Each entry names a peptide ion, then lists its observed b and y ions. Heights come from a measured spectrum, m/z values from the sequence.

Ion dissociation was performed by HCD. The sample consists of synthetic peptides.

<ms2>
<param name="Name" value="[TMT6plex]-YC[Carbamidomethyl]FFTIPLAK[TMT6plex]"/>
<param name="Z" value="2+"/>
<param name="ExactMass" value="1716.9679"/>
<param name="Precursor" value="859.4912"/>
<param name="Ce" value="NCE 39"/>
<mz>376.276 393.234 447.313 553.264 560.397 657.450 700.333 770.534 847.401 871.581 948.449 1061.533 1165.718 1271.670 1325.749</mz>
<relInt>26 22 23 25 4 100 20 11 24 8 39 20 3 2 2</relInt>
<assignment>"y1" "b1" "y2" "b2" "y3" "y4" "b3" "y5" "b4" "y6" "b5" "b6" "y8" "b8" "y9"</assignment>
</ms2>

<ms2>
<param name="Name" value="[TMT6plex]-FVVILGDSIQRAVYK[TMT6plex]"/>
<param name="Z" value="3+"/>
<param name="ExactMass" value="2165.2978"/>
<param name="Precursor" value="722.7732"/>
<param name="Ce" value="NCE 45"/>
<mz>376.276 377.239 433.276 476.307 497.306 539.339 553.848 575.375 597.364 638.407 683.388 688.460 709.445 729.438 739.930 764.956 796.472 801.544 846.006 858.565 865.546 895.541 973.592 993.604 1060.624 1193.720 1308.747 1365.769 1478.853 1591.937 1691.005</mz>
<relInt>38 100 3 89 2 50 2 97 31 21 3 62 29 3 5 1 6 18 5 5 1 3 21 3 11 13 3 11 9 6 2</relInt>
<assignment>"y1" "b1" "y5++" "b2" "y6++" "y2" "y7++" "b3" "y8++" "y3" "y10++" "b4" "y4" "b11++" "y11++" "b12++" "y12++" "b5" "y13++" "b6" "y5" "y14++" "b7" "y6" "b8" "y8" "y9" "y10" "y11" "y12" "y13"</assignment>
</ms2>

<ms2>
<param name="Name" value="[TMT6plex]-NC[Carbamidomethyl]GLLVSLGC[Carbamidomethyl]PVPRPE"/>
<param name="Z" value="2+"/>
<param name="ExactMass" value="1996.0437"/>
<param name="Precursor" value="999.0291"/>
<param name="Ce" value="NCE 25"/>
<mz>344.213 498.267 674.349 694.388 787.433 876.976 886.502 911.440 925.503 1111.556 1210.625 1323.709 1499.791</mz>
<relInt>33 33 67 33 67 100 100 67 33 100 33 33 67</relInt>
<assignment>"b1" "y4" "b4" "y6" "b5" "b14++" "b6" "y8" "b15++" "y10" "y11" "y12" "b12"</assignment>
</ms2>

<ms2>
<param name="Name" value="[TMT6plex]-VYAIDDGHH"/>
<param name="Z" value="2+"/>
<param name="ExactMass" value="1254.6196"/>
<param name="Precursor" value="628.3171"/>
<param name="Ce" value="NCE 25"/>
<mz>156.077 293.136 329.239 350.157 465.184 492.302 550.782 563.339 676.423 791.450 906.477 927.396 963.498 1100.557</mz>
<relInt>100 5 7 21 21 4 53 4 7 30 36 6 33 53</relInt>
<assignment>"y1" "y2" "b1" "y3" "y4" "b2" "b8++" "b3" "b4" "b5" "b6" "y8" "b7" "b8"</assignment>
</ms2>

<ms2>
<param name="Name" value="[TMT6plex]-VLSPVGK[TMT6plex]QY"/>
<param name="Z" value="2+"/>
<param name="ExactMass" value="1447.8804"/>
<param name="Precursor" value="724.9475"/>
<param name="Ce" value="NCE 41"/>
<mz>329.239 442.323 529.355 570.381 626.407 634.411 667.398 724.419 782.497 823.488 920.540 1007.572 1120.656</mz>
<relInt>100 69 67 6 4 5 15 67 11 13 72 36 22</relInt>
<assignment>"b1" "b2" "b3" "b7++" "b4" "b8++" "y3" "y4" "b6" "y5" "y6" "y7" "y8"</assignment>
</ms2>

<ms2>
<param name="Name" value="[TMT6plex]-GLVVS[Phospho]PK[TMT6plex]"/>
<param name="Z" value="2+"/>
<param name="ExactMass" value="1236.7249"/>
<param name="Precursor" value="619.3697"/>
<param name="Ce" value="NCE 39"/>
<mz>287.192 376.276 400.276 473.328 499.344 598.413</mz>
<relInt>29 34 68 100 63 24</relInt>
<assignment>"b1" "y1" "b2" "y2" "b3" "b4"</assignment>
</ms2>

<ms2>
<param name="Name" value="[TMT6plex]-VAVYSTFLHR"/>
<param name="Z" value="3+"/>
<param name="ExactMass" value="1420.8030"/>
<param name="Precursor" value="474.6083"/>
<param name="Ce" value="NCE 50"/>
<mz>156.593 175.119 312.178 329.239 400.276 425.262 499.344 572.330 662.407 673.378 760.410</mz>
<relInt>1 34 12 59 100 11 34 5 3 2 2</relInt>
<assignment>"y2++" "y1" "y2" "b1" "b2" "y3" "b3" "y4" "b4" "y5" "y6"</assignment>
</ms2>

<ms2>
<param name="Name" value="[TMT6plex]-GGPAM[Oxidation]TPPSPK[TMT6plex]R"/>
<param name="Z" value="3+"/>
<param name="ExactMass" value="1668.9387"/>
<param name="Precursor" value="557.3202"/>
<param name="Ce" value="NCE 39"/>
<mz>175.119 287.192 315.218 344.213 407.261 441.266 455.787 506.311 512.303 629.430 659.338 663.874 692.384 748.421 760.386 813.514 910.567 1011.615</mz>
<relInt>10 5 6 12 5 2 100 11 32 2 6 2 2 3 6 8 12 2</relInt>
<assignment>"y1" "b1" "y3++" "b2" "y5++" "b3" "y6++" "y7++" "b4" "y3" "b5" "y10++" "y11++" "b11++" "b6" "y5" "y6" "y7"</assignment>
</ms2>

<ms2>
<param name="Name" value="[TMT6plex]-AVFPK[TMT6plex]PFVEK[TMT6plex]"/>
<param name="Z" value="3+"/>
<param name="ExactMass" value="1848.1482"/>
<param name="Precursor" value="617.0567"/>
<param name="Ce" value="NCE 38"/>
<mz>301.207 376.276 400.276 424.758 501.331 505.318 547.344 549.857 603.387 604.387 623.392 644.397 651.913 672.926 725.447 737.447 751.455 774.981 848.508 1001.655 1205.766 1302.819</mz>
<relInt>42 26 52 3 71 23 46 2 10 19 19 2 71 10 32 10 10 11 100 3 1 4</relInt>
<assignment>"b1" "y1" "b2" "y5++" "b5++" "y2" "b3" "b6++" "y6++" "y3" "b7++" "b4" "y7++" "b8++" "y8++" "b9++" "y4" "y9++" "y5" "b5" "y6" "y7"</assignment>
</ms2>

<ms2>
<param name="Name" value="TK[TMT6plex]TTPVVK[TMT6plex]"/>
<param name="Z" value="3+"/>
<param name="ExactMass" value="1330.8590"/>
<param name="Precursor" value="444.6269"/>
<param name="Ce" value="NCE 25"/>
<mz>280.684 331.208 336.236 376.276 379.734 386.760 429.268 459.313 475.344 560.361 574.413 661.408 671.465 772.513 857.529</mz>
<relInt>3 3 81 28 3 4 4 34 64 21 19 52 100 1 1</relInt>
<assignment>"b3++" "b4++" "y4++" "y1" "b5++" "y5++" "b6++" "b2" "y2" "b3" "y3" "b4" "y4" "y5" "b6"</assignment>
</ms2>

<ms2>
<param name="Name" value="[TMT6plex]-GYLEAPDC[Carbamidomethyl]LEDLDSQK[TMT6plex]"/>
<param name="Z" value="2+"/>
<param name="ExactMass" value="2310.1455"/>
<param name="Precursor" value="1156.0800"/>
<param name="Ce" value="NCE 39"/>
<mz>287.192 376.276 450.255 504.334 563.339 591.366 692.382 706.393 763.419 819.477 860.472 934.504 975.498 1063.547 1135.529 1176.631 1248.613 1336.662 1377.656 1492.683 1548.741 1619.778</mz>
<relInt>28 36 60 12 41 66 100 15 42 21 1 9 13 5 3 2 2 4 1 2 5 1</relInt>
<assignment>"b1" "y1" "b2" "y2" "b3" "y3" "b4" "y4" "b5" "y5" "b6" "y6" "b7" "y7" "b8" "y8" "b9" "y9" "b10" "b11" "y11" "y12"</assignment>
</ms2>

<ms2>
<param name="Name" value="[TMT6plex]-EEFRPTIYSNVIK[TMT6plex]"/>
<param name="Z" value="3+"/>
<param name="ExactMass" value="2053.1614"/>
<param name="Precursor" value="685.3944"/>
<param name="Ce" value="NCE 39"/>
<mz>359.213 376.276 396.216 488.255 489.360 495.266 551.808 588.428 632.379 633.340 635.324 676.856 702.471 733.878 783.412 789.503 791.425 839.954 848.485 952.567 1065.651 1263.751 1466.748</mz>
<relInt>15 100 16 28 47 6 5 12 4 7 9 12 11 51 20 17 4 11 6 12 5 5 6</relInt>
<assignment>"b1" "y1" "b4++" "b2" "y2" "b6++" "b7++" "y3" "y9++" "b8++" "b3" "b9++" "y4" "b10++" "b11++" "y5" "b4" "b12++" "y12++" "y6" "y7" "y9" "b10"</assignment>
</ms2>

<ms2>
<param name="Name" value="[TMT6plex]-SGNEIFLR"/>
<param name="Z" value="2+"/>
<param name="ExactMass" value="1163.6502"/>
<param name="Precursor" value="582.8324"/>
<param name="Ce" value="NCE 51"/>
<mz>175.119 288.203 317.202 374.224 435.271 488.267 548.355 617.309 677.398 730.393 848.462</mz>
<relInt>77 9 14 18 6 74 9 100 1 9 2</relInt>
<assignment>"y1" "y2" "b1" "b2" "y3" "b3" "y4" "b4" "y5" "b5" "y7"</assignment>
</ms2>

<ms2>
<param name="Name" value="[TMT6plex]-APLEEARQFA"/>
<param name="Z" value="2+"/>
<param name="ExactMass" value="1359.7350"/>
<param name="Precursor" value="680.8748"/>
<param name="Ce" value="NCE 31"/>
<mz>237.123 301.207 365.182 398.260 498.787 511.344 521.283 530.775 562.817 592.320 636.351 640.387 721.363 769.429 840.466 850.405 963.489 996.568 1060.542</mz>
<relInt>5 70 1 1 25 7 3 5 7 39 10 22 13 37 11 7 6 2 100</relInt>
<assignment>"y2" "b1" "y3" "b2" "b7++" "b3" "y4" "y9++" "b8++" "y5" "b9++" "b4" "y6" "b5" "b6" "y7" "y8" "b7" "y9"</assignment>
</ms2>